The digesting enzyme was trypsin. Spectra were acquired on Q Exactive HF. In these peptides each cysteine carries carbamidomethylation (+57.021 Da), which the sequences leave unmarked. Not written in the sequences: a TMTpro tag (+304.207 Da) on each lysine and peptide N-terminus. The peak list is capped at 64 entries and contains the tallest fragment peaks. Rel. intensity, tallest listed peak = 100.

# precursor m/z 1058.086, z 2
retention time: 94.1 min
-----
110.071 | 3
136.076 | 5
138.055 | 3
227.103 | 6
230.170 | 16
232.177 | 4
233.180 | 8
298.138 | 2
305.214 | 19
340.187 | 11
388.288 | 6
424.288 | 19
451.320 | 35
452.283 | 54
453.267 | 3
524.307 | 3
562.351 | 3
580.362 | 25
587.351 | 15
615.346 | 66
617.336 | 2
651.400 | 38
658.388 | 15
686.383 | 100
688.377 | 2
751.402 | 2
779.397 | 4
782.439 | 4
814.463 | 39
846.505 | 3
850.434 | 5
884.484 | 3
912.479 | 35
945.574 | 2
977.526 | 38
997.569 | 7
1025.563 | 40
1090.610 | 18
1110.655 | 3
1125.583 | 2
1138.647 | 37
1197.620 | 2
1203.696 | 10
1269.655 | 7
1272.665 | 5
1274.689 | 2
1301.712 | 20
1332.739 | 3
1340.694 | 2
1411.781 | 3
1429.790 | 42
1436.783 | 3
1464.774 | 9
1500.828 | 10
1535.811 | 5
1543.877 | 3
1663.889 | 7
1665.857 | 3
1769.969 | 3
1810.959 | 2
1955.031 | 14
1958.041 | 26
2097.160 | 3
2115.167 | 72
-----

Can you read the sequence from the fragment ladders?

The precursor sits at m/z 1058.086 with charge 2+, so the neutral mass is 2114.157 Da.

Stepping through the y ions from the C-terminus, beginning from water plus a proton (19.018):
y1 451.320: +432.302 = K(+304.21)
y2 580.362: +129.042 = E
y3 651.400: +71.038 = A
y4 814.463: +163.063 = Y
y5 977.526: +163.063 = Y
y6 1090.610: +113.084 = L/I
y7 1203.696: +113.086 = L/I
y8 1332.739: +129.043 = E
y9 1429.790: +97.051 = P
y10 1500.828: +71.038 = A
y11 1663.889: +163.061 = Y
Remainder from the last y ion to MH+: 451.28 = F with the terminal +304.21

b ions: N-terminus first, starting mass one proton (1.007):
b1 452.283: +451.276 = F with the terminal +304.21
b2 615.346: +163.063 = Y
b3 686.383: +71.037 = A
b5 912.479: +226.096 = a gap consistent with E + P
b6 1025.563: +113.084 = L/I
b7 1138.647: +113.084 = L/I
b8 1301.712: +163.065 = Y
b9 1464.774: +163.062 = Y
b10 1535.811: +71.037 = A
Remainder from the last b ion to MH+ minus water: 561.34 = a gap consistent with E + K(+304.21)

FYAPELLYYAEK matches; calculated mass 2114.159 Da. The mass differences alone cannot distinguish L from I.

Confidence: very high, 99%
Matched peaks:
m/z 136.076: imm. Y
m/z 227.103: internal PE
m/z 298.138: internal APE
m/z 305.214: intact tag
m/z 340.187: internal PEL
m/z 424.288: a(1)
m/z 451.320: y(1)
m/z 452.283: b(1)
m/z 453.267: internal PELL
m/z 562.351: y(2)-H2O
m/z 580.362: y(2)
m/z 587.351: a(2)
m/z 615.346: b(2)
m/z 651.400: y(3)
m/z 658.388: a(3)
m/z 686.383: b(3)
m/z 779.397: internal PELLYY
m/z 814.463: y(4)
m/z 884.484: a(5)
m/z 912.479: b(5)
m/z 977.526: y(5)
m/z 997.569: a(6)
m/z 1025.563: b(6)
m/z 1090.610: y(6)
m/z 1110.655: a(7)
m/z 1138.647: b(7)
m/z 1203.696: y(7)
m/z 1301.712: b(8)
m/z 1332.739: y(8)
m/z 1411.781: y(9)-H2O
m/z 1429.790: y(9)
m/z 1436.783: a(9)
m/z 1464.774: b(9)
m/z 1500.828: y(10)
m/z 1535.811: b(10)
m/z 1663.889: y(11)
m/z 2115.167: parent